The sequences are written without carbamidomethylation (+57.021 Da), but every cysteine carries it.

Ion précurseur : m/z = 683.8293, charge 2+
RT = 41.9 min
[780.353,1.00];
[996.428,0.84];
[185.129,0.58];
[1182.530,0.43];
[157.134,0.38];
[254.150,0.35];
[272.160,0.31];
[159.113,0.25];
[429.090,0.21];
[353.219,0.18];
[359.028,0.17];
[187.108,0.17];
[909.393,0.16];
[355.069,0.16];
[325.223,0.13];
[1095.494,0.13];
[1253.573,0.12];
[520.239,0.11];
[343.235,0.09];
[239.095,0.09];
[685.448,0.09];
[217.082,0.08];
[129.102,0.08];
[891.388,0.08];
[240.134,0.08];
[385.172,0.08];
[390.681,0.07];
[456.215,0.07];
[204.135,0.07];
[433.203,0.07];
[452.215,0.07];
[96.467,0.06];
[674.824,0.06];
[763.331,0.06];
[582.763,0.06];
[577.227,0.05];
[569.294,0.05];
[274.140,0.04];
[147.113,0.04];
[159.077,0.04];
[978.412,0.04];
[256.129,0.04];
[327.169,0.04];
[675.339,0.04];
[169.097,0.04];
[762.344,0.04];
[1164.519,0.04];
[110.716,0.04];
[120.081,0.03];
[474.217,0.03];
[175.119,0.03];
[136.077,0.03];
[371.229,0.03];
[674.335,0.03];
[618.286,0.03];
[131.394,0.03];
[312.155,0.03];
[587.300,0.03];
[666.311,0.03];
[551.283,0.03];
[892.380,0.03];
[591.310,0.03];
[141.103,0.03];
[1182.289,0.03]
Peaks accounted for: 147.113 y1, 204.135 y2, 433.203 y4, 520.239 y5, 780.353 y7, 390.681 y7(2+), 909.393 y8, 996.428 y9, 1095.494 y10, 1182.530 y11, 1253.573 y12, 185.129 b2, 272.160 b3, 371.229 b4, 587.300 b6, 129.102 y1-H2O, 187.108 y2-NH3, 762.344 y7-H2O, 763.331 y7-NH3, 891.388 y8-H2O, 892.380 y8-NH3, 978.412 y9-H2O, 1164.519 y11-H2O, 582.763 y11-H2O(2+), 618.286 y12-H2O(2+), 254.150 b3-H2O, 353.219 b4-H2O, 569.294 b6-H2O, 157.134 a2, 343.235 a4, 674.824 precursor-H2O(2+), 159.077 internal AS, 217.082 internal SE, 256.129 internal SVS-H2O, 274.140 internal SVS, 577.227 internal PYSND, 136.077 imm(Y)
Peptide matches:
- IASVSEPYSNDGK (99%)
Formula: C58H91N15O23 | Mass error: +2.1 ppm | Explained intensity: 76% | Cleavages seen: 10 of 12 | Protein match: Paraoxonase (WBGene00096103, A0A2A6CIE0) | Location: 317-329 | Order not shown by the fragments: P7-Y8, N10-D11

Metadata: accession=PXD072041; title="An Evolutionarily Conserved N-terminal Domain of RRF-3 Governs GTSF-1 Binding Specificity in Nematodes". Species listed for the study: Caenorhabditis briggsae and Pristionchus pacificus. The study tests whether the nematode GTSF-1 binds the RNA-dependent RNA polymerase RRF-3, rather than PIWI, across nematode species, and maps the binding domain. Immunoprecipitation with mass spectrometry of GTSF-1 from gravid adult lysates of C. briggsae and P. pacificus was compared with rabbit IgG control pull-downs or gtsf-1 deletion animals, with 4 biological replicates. Protein cleavage by trypsin. How were the spectra acquired? On Q Exactive Plus, using HCD.